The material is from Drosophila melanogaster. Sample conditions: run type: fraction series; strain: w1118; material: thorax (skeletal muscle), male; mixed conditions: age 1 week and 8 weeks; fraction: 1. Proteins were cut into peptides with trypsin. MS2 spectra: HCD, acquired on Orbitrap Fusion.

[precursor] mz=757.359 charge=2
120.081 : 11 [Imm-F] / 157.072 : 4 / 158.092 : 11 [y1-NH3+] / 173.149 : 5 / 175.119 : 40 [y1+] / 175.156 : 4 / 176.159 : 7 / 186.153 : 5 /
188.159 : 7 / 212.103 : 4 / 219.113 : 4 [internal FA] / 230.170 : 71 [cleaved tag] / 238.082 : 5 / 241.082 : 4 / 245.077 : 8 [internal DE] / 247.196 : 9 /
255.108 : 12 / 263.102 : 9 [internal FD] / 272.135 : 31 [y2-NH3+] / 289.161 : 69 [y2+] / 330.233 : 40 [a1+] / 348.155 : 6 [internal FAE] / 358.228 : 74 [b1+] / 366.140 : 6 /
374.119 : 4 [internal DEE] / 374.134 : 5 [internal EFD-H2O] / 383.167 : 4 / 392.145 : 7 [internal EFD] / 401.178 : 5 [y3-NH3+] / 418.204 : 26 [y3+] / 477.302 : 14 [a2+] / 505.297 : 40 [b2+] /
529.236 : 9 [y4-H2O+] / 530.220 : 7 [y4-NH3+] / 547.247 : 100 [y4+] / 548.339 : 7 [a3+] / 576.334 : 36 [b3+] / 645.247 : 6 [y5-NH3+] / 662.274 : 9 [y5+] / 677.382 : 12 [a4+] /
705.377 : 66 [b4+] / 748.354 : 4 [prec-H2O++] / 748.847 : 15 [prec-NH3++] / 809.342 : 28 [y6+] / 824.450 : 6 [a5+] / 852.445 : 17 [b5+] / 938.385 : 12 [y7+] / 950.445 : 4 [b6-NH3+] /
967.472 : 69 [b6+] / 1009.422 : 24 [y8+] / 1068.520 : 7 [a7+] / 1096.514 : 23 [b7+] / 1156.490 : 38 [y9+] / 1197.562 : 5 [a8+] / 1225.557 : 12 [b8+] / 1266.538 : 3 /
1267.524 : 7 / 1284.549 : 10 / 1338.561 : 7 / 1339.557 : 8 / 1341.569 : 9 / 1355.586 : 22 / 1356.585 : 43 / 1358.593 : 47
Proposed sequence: [+229.1629]-QFAEFDEENR (almost certain)
Formula: C63[13C]4H97N16[15N]O23
Calculated mass: 1512.7048 Da
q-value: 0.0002
Stretches of unproven order: none